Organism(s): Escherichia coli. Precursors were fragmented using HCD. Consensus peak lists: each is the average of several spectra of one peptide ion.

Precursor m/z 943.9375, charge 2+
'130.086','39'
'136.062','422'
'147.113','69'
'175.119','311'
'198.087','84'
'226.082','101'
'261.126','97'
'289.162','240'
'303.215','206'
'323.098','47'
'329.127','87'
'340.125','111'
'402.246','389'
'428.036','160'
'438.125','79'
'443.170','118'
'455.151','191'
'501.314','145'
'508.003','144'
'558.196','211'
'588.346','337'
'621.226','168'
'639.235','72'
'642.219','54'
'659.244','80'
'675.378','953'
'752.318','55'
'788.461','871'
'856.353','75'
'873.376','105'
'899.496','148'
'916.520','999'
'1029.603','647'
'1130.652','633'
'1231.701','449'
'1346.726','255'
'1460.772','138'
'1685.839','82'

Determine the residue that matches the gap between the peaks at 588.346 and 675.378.
The distance between the peaks is 87.032, which fits the residue mass of serine (S), 87.032.

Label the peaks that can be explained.
175.119 y(1), 289.162 y(2), 402.246 y(3), 501.314 y(4), 588.346 y(5), 675.378 y(6), 788.461 y(7), 916.520 y(8), 1029.603 y(9), 1130.652 y(10), 1231.701 y(11), 1346.726 y(12), 1460.772 y(13), 899.496 y(8)-NH3, 329.127 b(3)-H3PO4, 443.170 b(4)-H3PO4, 558.196 b(5)-H3PO4, 659.244 b(6)-H3PO4, 873.376 b(8)-H3PO4

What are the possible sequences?
MT(+79.97)NNDTTLQLSSVLNR
Assignment confidence: 99%

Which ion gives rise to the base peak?
m/z 916.520 corresponds to y(8), i.e. the last 8 residues (QLSSVLNR), charge 1+.

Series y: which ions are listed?
y1, y2, y3, y4, y5, y6, y7, y8, y9, y10, y11, y12 and y13.

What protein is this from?
Nitrogen regulatory protein (ptsN, P69829), residues 1 to 16.